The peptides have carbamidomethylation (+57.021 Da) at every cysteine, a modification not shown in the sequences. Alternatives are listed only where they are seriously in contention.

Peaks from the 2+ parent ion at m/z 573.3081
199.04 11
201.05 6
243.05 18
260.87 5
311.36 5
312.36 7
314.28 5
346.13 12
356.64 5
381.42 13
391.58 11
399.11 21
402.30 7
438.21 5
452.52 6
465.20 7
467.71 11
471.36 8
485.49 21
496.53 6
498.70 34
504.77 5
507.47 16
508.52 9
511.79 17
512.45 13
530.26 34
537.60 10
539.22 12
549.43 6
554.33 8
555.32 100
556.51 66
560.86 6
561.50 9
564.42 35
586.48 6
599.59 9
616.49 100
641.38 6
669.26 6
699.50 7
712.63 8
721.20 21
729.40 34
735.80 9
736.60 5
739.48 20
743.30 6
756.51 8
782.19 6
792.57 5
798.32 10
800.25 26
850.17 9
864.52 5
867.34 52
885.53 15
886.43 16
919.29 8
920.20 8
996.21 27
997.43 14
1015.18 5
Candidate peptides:
#1 ESEALKVQEL [very high]
Formula: C49H84N12O19 | Calculated mass: 1144.5976 Da | Bond coverage: 4 of 9 | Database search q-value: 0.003 | Neutral mass: 1144.602 Da | Residues whose order the peaks leave open: E1-E3, K6-Q8, E9-L10
Ions assigned: b2-H2O = 199.04, y2-H2O = 243.05, b3 = 346.13, b4-H2O = 399.11, y4-NH3 = 471.36, b5 = 530.26, parent-H2O++ = 564.42, y5 = 616.49, b6-NH3 = 641.38, y6 = 729.40, b7-H2O = 739.48, y7 = 800.25, b8-H2O = 867.34, b8 = 885.53

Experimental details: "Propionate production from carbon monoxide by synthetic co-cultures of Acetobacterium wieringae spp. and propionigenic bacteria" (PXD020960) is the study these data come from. The study's record names Acetobacterium wieringae and Anaerotignum neopropionicum DSM 3847. Conditions of this sample: strain: Acetobacterium wieringae strain JM + Anaerotignum neopropionicum DSM 3847; material: cell pellet; treatment: carbon monoxide with 20 mM acetate; medium: basal medium with 1 mM formate, 0.1 g/L yeast extract, 20 mM acetate, CO/N2/CO2 (50:30:20) headspace; time: day 15; extract: SDS lysate, in-gel trypsin digest; fraction: gel slice 4. Protein digestion was performed with trypsin. For these measurements the instrument was LTQ Orbitrap and fragmentation was done by CID. Low-resolution MS/MS; allow 0.5 m/z on fragment masses.